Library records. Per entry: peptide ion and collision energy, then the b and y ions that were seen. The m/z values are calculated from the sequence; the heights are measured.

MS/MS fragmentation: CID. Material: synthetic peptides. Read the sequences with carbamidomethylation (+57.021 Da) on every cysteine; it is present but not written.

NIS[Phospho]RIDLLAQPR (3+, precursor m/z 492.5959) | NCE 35
175.119 21 y1
200.619 14 y3²⁺
228.134 17 b2
236.137 3 y4²⁺
272.172 23 y2
276.121 1 b4²⁺
292.679 11 y5²⁺
332.663 1 b5²⁺
349.221 9 y6²⁺
390.176 15 b6²⁺
395.133 3 b3
400.230 23 y3
406.735 8 y7²⁺
446.718 24 b7²⁺
463.277 5 y8²⁺
471.267 100 y4
503.260 9 b8²⁺
538.779 25 b9²⁺
541.327 3 y9²⁺
551.234 2 b4
584.352 18 y5
602.808 14 b10²⁺
624.827 39 y10²⁺
651.334 4 b11²⁺
664.318 2 b5
681.369 3 y11²⁺
697.436 6 y6
779.345 10 b6
812.462 4 y7
892.429 15 b7
1005.513 2 b8

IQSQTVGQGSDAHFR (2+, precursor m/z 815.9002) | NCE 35
242.150 3 b2
322.187 9 y2
329.182 3 b3
457.241 2 b4
459.246 12 y3
530.283 24 y4
537.260 2 y10²⁺
558.288 3 b5
587.784 5 y11²⁺
645.310 8 y5
651.813 3 y12²⁺
657.357 10 b6
695.329 51 y13²⁺
714.378 4 b7
728.844 3 b14²⁺
732.342 10 y6
759.358 6 y14²⁺
789.364 48 y7
842.437 4 b8
899.458 3 b9
917.422 9 y8
974.444 100 y9
986.490 2 b10
1073.512 25 y10
1101.517 6 b11
1172.554 3 b12
1174.560 24 y11
1302.619 5 y12
1309.613 11 b13
1389.651 20 y13
1456.682 7 b14

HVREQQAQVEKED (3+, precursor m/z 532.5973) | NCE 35
197.121 2 b3²⁺
237.135 11 b2
263.087 4 y2
325.672 2 b5²⁺
374.180 2 y6²⁺
389.701 24 b6²⁺
391.182 16 y3
393.236 1 b3
409.698 1 y7²⁺
425.220 30 b7²⁺
473.727 8 y8²⁺
489.249 70 b8²⁺
520.225 71 y4
522.278 31 b4
538.783 27 b9²⁺
602.278 2 y10²⁺
603.305 100 b10²⁺
619.293 24 y5
650.337 9 b5
667.352 25 b11²⁺
680.329 58 y11²⁺
729.863 38 y12²⁺
731.873 13 b12²⁺
747.352 13 y6
778.395 8 b6
818.389 5 y7
849.433 3 b7
946.448 2 y8
977.491 7 b8
1076.560 3 b9

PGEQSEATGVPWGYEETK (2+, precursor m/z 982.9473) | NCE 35
284.124 1 b3
377.203 1 y3
412.183 8 b4
499.215 2 b5
506.246 3 y4
554.769 1 y9²⁺
628.257 5 b6
633.804 2 y11²⁺
669.309 3 y5
699.294 7 b7
726.330 8 y6
777.360 1 y14²⁺
800.342 7 b8
841.389 3 y15²⁺
857.364 5 b9
905.910 2 y16²⁺
912.410 5 y7
934.421 3 y17²⁺
956.432 54 b10
1009.463 100 y8
1108.531 5 y9
1165.552 15 y10
1239.564 4 b12
1266.600 9 y11
1296.585 1 b13
1337.637 8 y12
1459.649 2 b14
1466.680 2 y13
1553.712 4 y14
1588.691 2 b15
1717.734 1 b16

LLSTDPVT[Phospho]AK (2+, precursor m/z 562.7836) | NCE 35
218.150 2 y2
227.175 30 b2
314.207 5 b3
399.164 6 y3
415.255 2 b4
449.700 9 y8²⁺
498.232 3 y4
506.242 7 y9²⁺
530.282 20 b5
595.285 22 y5
710.312 14 y6
726.403 4 b7
811.360 12 y7
898.392 100 y8
907.417 2 b8
978.454 2 b9
1011.476 2 y9

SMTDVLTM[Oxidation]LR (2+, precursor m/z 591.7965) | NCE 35
175.119 6 y1
219.080 10 b2
288.203 37 y2
320.127 7 b3
435.154 40 b4
482.760 39 y8²⁺
534.223 47 b5
536.286 94 y4
548.280 3 y9²⁺
647.307 42 b6
649.370 100 y5
748.355 41 b7
863.466 23 y7
895.390 40 b8
964.513 69 y8
1008.474 21 b9

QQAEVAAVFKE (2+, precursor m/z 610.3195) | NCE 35
257.124 5 b2
276.155 38 y2
328.162 3 b3
382.221 2 y7²⁺
423.224 100 y3
446.742 3 y8²⁺
457.204 5 b4
482.261 5 y9²⁺
522.292 55 y4
536.793 17 b10²⁺
546.290 13 y10²⁺
556.273 7 b5
593.329 58 y5
627.310 2 b6
664.366 69 y6
698.347 5 b7
763.435 40 y7
797.415 13 b8
892.477 17 y8
944.484 16 b9
963.515 28 y9
1072.579 1 b10
1091.573 2 y10

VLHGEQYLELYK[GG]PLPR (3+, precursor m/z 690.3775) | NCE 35
272.172 6 y2
332.674 1 b6²⁺
350.219 4 b3
362.727 8 y5²⁺
385.256 1 y3
407.240 2 b4
444.259 10 y6²⁺
470.748 4 b8²⁺
482.309 100 y4
500.801 6 y7²⁺
535.269 7 b9²⁺
536.283 5 b5
565.322 3 y8²⁺
591.811 10 b10²⁺
621.864 2 y9²⁺
664.341 5 b6
673.343 6 b11²⁺
724.446 27 y5
794.412 35 b12²⁺
827.405 9 b7
831.946 2 y12²⁺
842.938 1 b13²⁺
860.457 7 y13²⁺
887.510 25 y6
899.480 2 b14²⁺
928.986 8 y14²⁺
940.489 12 b8
948.007 2 b15²⁺
1000.594 8 y7
1069.531 21 b9
1129.636 5 y8
1182.615 14 b10
1345.679 7 b11

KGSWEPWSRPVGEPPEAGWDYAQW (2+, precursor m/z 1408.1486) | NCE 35
567.256 1 y4
588.278 10 b5
868.362 1 y6
871.410 4 b7
910.442 8 b16²⁺
925.384 1 y7
945.960 2 b17²⁺
958.442 3 b8
974.471 2 b18²⁺
996.421 5 y8
1067.511 8 b19²⁺
1114.543 26 b9
1125.464 81 y9
1179.035 1 y20²⁺
1206.556 14 b21²⁺
1211.596 2 b10
1222.516 4 y10
1242.074 37 b22²⁺
1306.104 66 b23²⁺
1310.664 17 b11
1315.590 7 y22²⁺
1319.569 100 y11
1344.101 2 y23²⁺
1367.686 7 b12
1496.728 90 b13
1505.633 6 y13
1593.781 4 b14
1701.754 9 y15
1819.876 13 b16
1857.855 4 y16
1890.913 7 b17
1944.887 5 y17
1947.935 2 b18

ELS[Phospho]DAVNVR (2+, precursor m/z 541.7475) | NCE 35
175.119 19 y1
243.134 26 b2
244.153 7 y4²⁺
274.187 27 y2
337.185 1 y6²⁺
388.230 100 y3
410.132 12 b3
420.684 6 y7²⁺
477.226 3 y8²⁺
487.299 46 y4
525.159 7 b4
558.336 14 y5
596.196 9 b5
673.363 14 y6
695.265 3 b6
809.308 2 b7
840.361 34 y7
908.376 4 b8
953.445 4 y8

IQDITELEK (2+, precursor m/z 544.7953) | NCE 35
242.150 23 b2
357.177 8 b3
389.239 3 y3
470.261 5 b4
488.253 11 y8²⁺
518.282 4 y4
619.330 13 y5
700.351 2 b6
732.414 11 y6
847.441 100 y7
942.478 2 b8
975.499 5 y8